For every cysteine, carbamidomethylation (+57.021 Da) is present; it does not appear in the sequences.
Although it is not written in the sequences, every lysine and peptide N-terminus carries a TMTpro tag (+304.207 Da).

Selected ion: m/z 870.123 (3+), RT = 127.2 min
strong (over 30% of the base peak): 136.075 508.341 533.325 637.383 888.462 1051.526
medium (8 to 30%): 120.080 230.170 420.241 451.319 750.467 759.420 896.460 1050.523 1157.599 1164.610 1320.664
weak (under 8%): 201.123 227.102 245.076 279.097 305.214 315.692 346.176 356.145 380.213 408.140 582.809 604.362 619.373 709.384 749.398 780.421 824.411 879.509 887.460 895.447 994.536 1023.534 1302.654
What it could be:
1) DLPEEYLSSIYDEIEGK | 99%
Modifications: only the fixed ones
Calculated monoisotopic mass: 2607.3453 Da
Explained intensity: 82%
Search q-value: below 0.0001
Observed mass: 2607.347 Da
Stretches of unproven order: P3-E4, S8-I10
Fragment ions: 451.32 (y1); 508.34 (y2); 637.38 (y3); 750.47 (y4); 879.51 (y5); 994.54 (y6); 1157.60 (y7); 420.24 (b1); 533.33 (b2); 759.42 (b4); 888.46 (b5); 1051.53 (b6); 1164.61 (b7); 619.37 (y3-H2O); 1320.66 (b9-H2O); 1023.53 (a6); 201.12 (int LS); 227.10 (int PE); 245.08 (int DE); 279.10 (int YD); 356.15 (int PEE); 408.14 (int YDE); 136.08 (Y immonium); 305.21 (whole tag)

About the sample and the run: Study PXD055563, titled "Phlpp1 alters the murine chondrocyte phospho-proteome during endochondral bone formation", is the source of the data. Taxon: Mus musculus. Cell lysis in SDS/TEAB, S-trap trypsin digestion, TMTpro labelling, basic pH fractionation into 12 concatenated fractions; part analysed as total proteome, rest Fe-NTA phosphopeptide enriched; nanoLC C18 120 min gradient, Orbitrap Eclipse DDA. Sample details: material: chondrocytes; extract: total protein (unenriched); fraction: 06. Protease used: trypsin.